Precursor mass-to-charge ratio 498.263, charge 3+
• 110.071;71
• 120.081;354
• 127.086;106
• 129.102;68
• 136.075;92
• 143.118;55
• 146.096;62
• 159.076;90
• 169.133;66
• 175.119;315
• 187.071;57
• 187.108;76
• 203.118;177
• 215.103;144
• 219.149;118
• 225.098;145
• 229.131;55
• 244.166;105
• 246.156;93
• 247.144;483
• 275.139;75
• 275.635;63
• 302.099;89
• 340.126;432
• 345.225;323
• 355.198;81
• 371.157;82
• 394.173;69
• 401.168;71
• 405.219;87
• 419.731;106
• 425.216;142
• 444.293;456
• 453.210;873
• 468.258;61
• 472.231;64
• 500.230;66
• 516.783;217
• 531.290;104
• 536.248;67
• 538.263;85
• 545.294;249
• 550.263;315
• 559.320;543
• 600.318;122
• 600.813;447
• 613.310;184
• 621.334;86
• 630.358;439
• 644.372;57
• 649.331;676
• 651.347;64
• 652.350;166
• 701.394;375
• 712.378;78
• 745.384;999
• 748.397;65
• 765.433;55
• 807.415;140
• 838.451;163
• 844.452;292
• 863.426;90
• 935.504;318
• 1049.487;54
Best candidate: SHDIPVVDADVVAR
Probability: 99%
Modified residues: none
Calculated monoisotopic mass: 1491.7682 Da
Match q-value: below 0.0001
Protein's organism: Pisum sativum
Neutral mass: 1491.767 Da
Residues whose order the peaks leave open: S1-H2
Assignments:
immonium H: 110.071
DA-CO internal: 159.076
y1: 175.119
DA internal: 187.071
VD-CO internal: 187.108
VD internal: 215.103
b2: 225.098
y2-NH3: 229.131
y2: 246.156
b5++: 275.635
DAD internal: 302.099
b3: 340.126
y3: 345.225
VDAD internal: 401.168
a4: 425.216
y4: 444.293
b4: 453.210
b5: 550.263
y5: 559.320
a6: 621.334
y6: 630.358
b6: 649.331
y7: 745.384
b7: 748.397
y8: 844.452
b8: 863.426
b10: 1049.487

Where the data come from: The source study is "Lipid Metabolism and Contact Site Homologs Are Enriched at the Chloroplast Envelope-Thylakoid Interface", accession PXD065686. Biological source: Lathyrus oleraceus. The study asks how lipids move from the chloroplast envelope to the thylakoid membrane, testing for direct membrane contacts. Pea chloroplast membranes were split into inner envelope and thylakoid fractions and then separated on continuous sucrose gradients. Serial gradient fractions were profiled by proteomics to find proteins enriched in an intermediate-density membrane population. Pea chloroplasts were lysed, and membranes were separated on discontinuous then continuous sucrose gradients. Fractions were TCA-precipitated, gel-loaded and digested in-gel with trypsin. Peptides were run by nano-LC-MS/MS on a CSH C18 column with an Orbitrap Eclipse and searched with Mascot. Enzyme: trypsin. What were the spectra measured on? Orbitrap Eclipse.